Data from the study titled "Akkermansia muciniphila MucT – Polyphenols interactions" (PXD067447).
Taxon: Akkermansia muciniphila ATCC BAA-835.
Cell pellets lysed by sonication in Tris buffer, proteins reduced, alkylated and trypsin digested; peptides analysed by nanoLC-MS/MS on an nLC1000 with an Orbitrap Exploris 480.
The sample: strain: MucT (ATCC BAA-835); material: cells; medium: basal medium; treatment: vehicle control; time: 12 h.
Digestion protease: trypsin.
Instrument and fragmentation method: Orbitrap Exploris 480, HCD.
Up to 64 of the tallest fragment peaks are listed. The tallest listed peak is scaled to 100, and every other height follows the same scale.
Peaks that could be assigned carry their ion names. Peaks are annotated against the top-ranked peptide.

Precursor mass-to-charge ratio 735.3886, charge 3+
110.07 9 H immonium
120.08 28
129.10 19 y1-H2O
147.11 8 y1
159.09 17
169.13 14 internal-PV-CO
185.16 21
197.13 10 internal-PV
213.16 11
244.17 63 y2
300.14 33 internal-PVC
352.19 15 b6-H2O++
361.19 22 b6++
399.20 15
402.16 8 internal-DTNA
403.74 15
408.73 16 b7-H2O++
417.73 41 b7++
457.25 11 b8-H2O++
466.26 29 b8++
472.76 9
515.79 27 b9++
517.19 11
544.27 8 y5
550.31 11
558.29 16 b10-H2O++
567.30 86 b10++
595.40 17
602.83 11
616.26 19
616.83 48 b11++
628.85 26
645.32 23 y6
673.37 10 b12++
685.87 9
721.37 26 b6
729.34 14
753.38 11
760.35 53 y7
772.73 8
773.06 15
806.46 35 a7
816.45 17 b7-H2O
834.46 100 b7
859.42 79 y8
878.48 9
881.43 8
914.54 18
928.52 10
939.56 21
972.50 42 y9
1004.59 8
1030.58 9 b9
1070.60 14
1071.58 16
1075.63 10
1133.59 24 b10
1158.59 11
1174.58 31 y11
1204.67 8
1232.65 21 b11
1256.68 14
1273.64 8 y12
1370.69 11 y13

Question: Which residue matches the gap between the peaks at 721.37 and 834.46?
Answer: A difference of 113.09 is observed; it matches leucine or isoleucine (L/I), residue mass 113.08.

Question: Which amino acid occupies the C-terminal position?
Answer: Lysine (K)

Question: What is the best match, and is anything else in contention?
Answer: {"EAHRLNIPVCVLVDTNADPK": "99%"}
Probable second peptide in the scan: VIWMSEKPLLPR [z=2] - b2 (213.16), y5 (595.40), y8 (939.56), y9 (1070.60), y10 (1256.68)